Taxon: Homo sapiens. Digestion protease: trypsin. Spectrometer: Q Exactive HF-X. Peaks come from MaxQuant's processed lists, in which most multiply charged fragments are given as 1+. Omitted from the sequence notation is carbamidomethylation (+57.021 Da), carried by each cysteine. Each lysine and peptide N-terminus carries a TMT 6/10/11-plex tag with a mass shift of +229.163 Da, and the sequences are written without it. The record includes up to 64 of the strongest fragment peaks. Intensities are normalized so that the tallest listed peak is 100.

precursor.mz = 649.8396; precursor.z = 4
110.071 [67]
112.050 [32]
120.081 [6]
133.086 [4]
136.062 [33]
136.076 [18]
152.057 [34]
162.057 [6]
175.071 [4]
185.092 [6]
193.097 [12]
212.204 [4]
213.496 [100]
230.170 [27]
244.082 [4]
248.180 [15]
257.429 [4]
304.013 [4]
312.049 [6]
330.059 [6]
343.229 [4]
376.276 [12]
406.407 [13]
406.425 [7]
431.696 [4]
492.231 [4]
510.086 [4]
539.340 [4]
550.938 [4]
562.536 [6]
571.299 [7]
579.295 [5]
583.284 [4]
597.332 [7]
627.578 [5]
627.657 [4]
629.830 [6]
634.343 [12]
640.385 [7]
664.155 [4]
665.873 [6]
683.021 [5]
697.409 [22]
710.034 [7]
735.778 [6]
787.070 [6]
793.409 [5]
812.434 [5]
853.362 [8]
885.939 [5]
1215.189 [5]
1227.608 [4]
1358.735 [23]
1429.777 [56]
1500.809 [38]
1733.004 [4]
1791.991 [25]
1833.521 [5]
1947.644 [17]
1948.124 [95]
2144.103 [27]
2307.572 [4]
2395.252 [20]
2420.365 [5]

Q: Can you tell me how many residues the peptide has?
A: Its length is 17 residues.

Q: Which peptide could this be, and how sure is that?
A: ESSGKYTFAAHM(+15.99)DGTYK [99%]

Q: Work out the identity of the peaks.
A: 376.28: y_1, 539.34: y_2, 640.39: y_3, 697.41: y_4, 812.43: y_5, 1358.74: b_8, 1429.78: b_9, 1500.81: b_10, 597.33: b_7-H2O^2, 110.07: imm(H), 120.08: imm(F), 136.08: imm(Y), 230.17: whole tag

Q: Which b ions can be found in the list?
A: b8, b9 and b10.

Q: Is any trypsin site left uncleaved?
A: 1 altogether: after K5.